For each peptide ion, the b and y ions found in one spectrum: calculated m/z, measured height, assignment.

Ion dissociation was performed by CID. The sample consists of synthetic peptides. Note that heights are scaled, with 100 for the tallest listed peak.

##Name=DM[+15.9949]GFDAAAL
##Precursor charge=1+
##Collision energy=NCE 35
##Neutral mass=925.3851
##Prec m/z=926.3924
|Mass|relative abundance|Ion|
|-----|-----|-----|
|467.1595|2|b4+|
|582.1865|5|b5+|
|607.3086|1|y6+|
|653.2236|14|b6+|
|664.3301|2|y7+|
|724.2607|60|b7+|
|795.2978|100|b8+|
|811.3655|3|y8+|
//

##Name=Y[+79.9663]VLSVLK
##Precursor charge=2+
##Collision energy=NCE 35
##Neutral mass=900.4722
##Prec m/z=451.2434
|Mass|relative abundance|Ion|
|-----|-----|-----|
|147.1128|7|y1+|
|260.1969|20|y2+|
|343.1053|59|b2+|
|359.2653|8|y3+|
|446.2973|25|y4+|
|456.1894|2|b3+|
|543.2214|5|b4+|
|559.3813|100|y5+|
|642.2899|6|b5+|
|658.4498|1|y6+|
|755.3739|19|b6+|
//

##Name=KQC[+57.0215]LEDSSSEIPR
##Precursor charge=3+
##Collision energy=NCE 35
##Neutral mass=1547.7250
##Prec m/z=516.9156
|Mass|relative abundance|Ion|
|-----|-----|-----|
|175.1190|6|y1+|
|257.1608|3|b2+|
|272.1717|63|y2+|
|301.1689|30|y5++|
|330.1627|10|b5++|
|344.6848|17|y6++|
|385.2558|79|y3+|
|387.6762|8|b6++|
|388.2009|14|y7++|
|417.1915|10|b3+|
|431.1922|46|b7++|
|445.7143|16|y8++|
|474.7082|33|b8++|
|530.2755|10|b4+|
|566.7776|2|y10++|
|582.7455|90|b10++|
|601.3304|81|y5+|
|639.2875|100|b11++|
|646.7930|5|y11++|
|659.3181|19|b5+|
|688.3624|27|y6+|
|710.8223|2|y12++|
|774.3451|13|b6+|
|775.3945|10|y7+|
|861.3771|14|b7+|
|890.4214|8|y8+|
|948.4091|14|b8+|
|1035.4412|2|b9+|
|1164.4838|2|b10+|
//

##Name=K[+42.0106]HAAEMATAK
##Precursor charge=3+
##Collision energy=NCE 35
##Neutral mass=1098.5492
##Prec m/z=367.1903
|Mass|relative abundance|Ion|
|-----|-----|-----|
|147.1128|8|y1+|
|190.1080|2|b3++|
|195.6210|2|y4++|
|218.1499|6|y2+|
|225.6266|11|b4++|
|261.1412|8|y5++|
|290.1479|15|b5++|
|308.1717|11|b2+|
|319.1976|24|y3+|
|325.6625|4|y6++|
|355.6682|34|b6++|
|361.1811|100|y7++|
|379.2088|7|b3+|
|390.2347|40|y4+|
|391.1867|14|b7++|
|396.6996|3|y8++|
|441.7105|6|b8++|
|450.2459|11|b4+|
|465.2291|17|y9++|
|477.2291|11|b9++|
|521.2752|30|y5+|
|579.2885|10|b5+|
|650.3178|18|y6+|
|710.3290|2|b6+|
|721.3549|1|y7+|
|781.3661|1|b7+|
//

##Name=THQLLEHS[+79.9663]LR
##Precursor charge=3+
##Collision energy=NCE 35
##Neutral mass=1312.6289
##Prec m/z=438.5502
|Mass|relative abundance|Ion|
|-----|-----|-----|
|175.1190|8|y1+|
|228.1043|2|y3++|
|239.1139|64|b2+|
|240.6319|7|b4++|
|288.2030|34|y2+|
|296.6338|31|y4++|
|297.1739|9|b5++|
|361.6952|5|b6++|
|367.1725|12|b3+|
|417.6971|7|y6++|
|430.2247|20|b7++|
|455.2014|9|y3+|
|474.2391|14|y7++|
|480.2565|100|b4+|
|513.7239|7|b8++|
|538.2684|23|y8++|
|592.2603|13|y4+|
|593.3406|13|b5+|
|606.7979|7|y9++|
|721.3029|3|y5+|
|722.3832|14|b6+|
|834.3870|2|y6+|
//

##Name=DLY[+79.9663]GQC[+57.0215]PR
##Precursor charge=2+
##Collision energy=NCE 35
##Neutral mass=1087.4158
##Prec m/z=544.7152
|Mass|relative abundance|Ion|
|-----|-----|-----|
|175.1190|5|y1+|
|229.1183|18|b2+|
|272.1717|27|y2+|
|430.6597|15|y6++|
|432.2024|36|y3+|
|472.1479|39|b3+|
|487.2017|20|y7++|
|529.1694|15|b4+|
|560.2609|6|y4+|
|617.2824|60|y5+|
|657.2280|13|b5+|
|817.2586|13|b6+|
|860.3121|100|y6+|
|914.3114|2|b7+|
//

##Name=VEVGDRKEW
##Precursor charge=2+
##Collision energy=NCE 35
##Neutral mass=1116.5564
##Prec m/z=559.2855
|Mass|relative abundance|Ion|
|-----|-----|-----|
|205.0972|4|y1+|
|229.1183|25|b2+|
|309.6715|2|y4++|
|328.1867|3|b3+|
|334.1397|2|y2+|
|385.2082|1|b4+|
|395.6957|5|y6++|
|445.2299|100|y7++|
|457.2405|33|b8++|
|462.2347|2|y3+|
|500.2351|5|b5+|
|509.7513|20|y8++|
|618.3358|21|y4+|
|656.3362|3|b6+|
|733.3628|3|y5+|
|784.4312|14|b7+|
|790.3842|31|y6+|
|889.4526|33|y7+|
|913.4738|7|b8+|
|1018.4952|2|y8+|
//

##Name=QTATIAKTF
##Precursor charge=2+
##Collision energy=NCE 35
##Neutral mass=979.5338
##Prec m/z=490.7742
|Mass|relative abundance|Ion|
|-----|-----|-----|
|166.0863|35|y1+|
|230.1135|21|b2+|
|267.1339|25|y2+|
|301.1506|5|b3+|
|340.7025|11|y6++|
|357.7109|10|b7++|
|376.2211|5|y7++|
|395.2289|44|y3+|
|402.1983|9|b4+|
|408.2347|90|b8++|
|426.7449|4|y8++|
|466.2660|100|y4+|
|515.2824|5|b5+|
|579.3501|32|y5+|
|586.3195|8|b6+|
|680.3978|20|y6+|
|714.4145|11|b7+|
|751.4349|26|y7+|
|815.4622|28|b8+|
|852.4825|3|y8+|
//

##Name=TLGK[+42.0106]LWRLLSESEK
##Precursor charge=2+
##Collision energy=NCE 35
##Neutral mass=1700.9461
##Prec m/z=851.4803
|Mass|relative abundance|Ion|
|-----|-----|-----|
|272.1605|1|b3+|
|276.1554|7|y2+|
|363.1874|33|y3+|
|442.2660|9|b4+|
|449.2689|2|b7++|
|481.2693|2|y8++|
|492.2300|13|y4+|
|505.8109|3|b8++|
|555.3501|5|b5+|
|562.3530|2|b9++|
|574.3090|1|y9++|
|579.2620|50|y5+|
|605.8690|3|b10++|
|630.8510|2|y10++|
|670.3903|4|b11++|
|692.3461|15|y6+|
|713.9062|6|b12++|
|715.9037|23|y11++|
|741.4294|3|b6+|
|744.4145|47|y12++|
|778.4276|9|b13++|
|800.9565|8|y13++|
|805.4302|23|y7+|
|897.5305|22|b7+|
|961.5313|20|y8+|
|1010.6146|21|b8+|
|1123.6986|100|b9+|
|1147.6106|26|y9+|
|1210.7307|27|b10+|
|1260.6947|22|y10+|
|1339.7732|82|b11+|
|1426.8053|21|b12+|
|1487.8217|6|y12+|
|1555.8479|39|b13+|
//

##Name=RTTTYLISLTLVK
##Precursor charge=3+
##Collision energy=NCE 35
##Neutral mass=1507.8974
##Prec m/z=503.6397
|Mass|relative abundance|Ion|
|-----|-----|-----|
|147.1128|3|y1+|
|246.1812|6|y2+|
|258.1561|3|b2+|
|287.2021|4|y5++|
|312.1610|3|b5++|
|330.7182|7|y6++|
|359.2037|10|b3+|
|368.7030|31|b6++|
|387.2602|44|y7++|
|425.2451|91|b7++|
|443.8022|10|y8++|
|460.2514|38|b4+|
|468.7611|33|b8++|
|525.3031|9|b9++|
|573.3970|18|y5+|
|575.8577|8|y10++|
|623.3148|100|b5+|
|626.3816|10|y11++|
|632.3690|12|b11++|
|660.4291|87|y6+|
|681.9032|27|b12++|
|736.3988|64|b6+|
|773.5131|35|y7+|
|849.4828|5|b7+|
|886.5972|3|y8+|
|936.5149|1|b8+|
//

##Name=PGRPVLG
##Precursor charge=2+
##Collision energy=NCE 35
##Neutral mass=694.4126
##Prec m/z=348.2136
|Mass|relative abundance|Ion|
|-----|-----|-----|
|189.1234|11|y2+|
|254.1555|13|b5++|
|271.1765|23|y5++|
|311.1826|100|b3+|
|385.2445|4|y4+|
|507.3038|33|b5+|
|541.3456|2|y5+|
|598.3671|11|y6+|
|620.3879|6|b6+|
//